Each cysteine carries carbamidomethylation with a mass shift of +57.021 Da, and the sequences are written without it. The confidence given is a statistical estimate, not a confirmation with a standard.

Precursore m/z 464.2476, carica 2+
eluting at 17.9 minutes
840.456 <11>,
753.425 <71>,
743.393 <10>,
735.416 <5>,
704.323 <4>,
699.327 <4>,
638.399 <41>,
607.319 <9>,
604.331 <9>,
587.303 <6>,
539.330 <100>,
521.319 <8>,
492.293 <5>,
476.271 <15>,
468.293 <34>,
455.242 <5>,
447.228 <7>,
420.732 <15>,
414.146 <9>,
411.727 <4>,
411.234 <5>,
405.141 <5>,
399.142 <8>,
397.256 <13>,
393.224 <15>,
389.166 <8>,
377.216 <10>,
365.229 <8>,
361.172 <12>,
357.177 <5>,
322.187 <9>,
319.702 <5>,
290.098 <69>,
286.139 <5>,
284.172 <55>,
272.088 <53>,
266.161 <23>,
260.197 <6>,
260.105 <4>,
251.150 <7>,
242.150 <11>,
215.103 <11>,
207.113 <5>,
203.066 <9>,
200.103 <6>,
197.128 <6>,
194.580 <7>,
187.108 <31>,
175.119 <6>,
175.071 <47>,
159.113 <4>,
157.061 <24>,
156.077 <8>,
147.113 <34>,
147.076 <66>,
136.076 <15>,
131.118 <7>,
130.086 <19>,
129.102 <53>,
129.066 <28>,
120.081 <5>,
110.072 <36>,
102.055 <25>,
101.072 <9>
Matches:
1. SSDVAALHK, probability 0.99
PTMs: none
Precursor mass error: -1.6 ppm
Share of listed intensity explained: 79%
Protein: Annexin A1 (ANXA1, P04083)
Location: 45-53
Organism: Homo sapiens
Observed mass: 926.481 Da
Annotated peaks:
147.113  y1
284.172  y2
397.256  y3
468.293  y4
539.330  y5
638.399  y6
319.702  y6²⁺
753.425  y7
377.216  y7²⁺
840.456  y8
420.732  y8²⁺
175.071  b2
290.098  b3
389.166  b4
129.102  y1-H2O
130.086  y1-NH3
266.161  y2-H2O
735.416  y7-H2O
411.727  y8-H2O²⁺
157.061  b2-H2O
272.088  b3-H2O
147.076  a2
361.172  a4
455.242  parent-H2O²⁺
187.108  internal-DV-CO
203.066  internal-SD
215.103  internal-DV
242.150  internal-VAA
251.150  internal-LH
286.139  internal-DVA
322.187  internal-ALH
357.177  internal-DVAA
393.224  internal-AALH
110.072  imm H

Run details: Derived from Homo sapiens. Conditions of this sample: material: saliva; clinical group: healthy; fraction: 6. The technique used to fragment the peptides was HCD.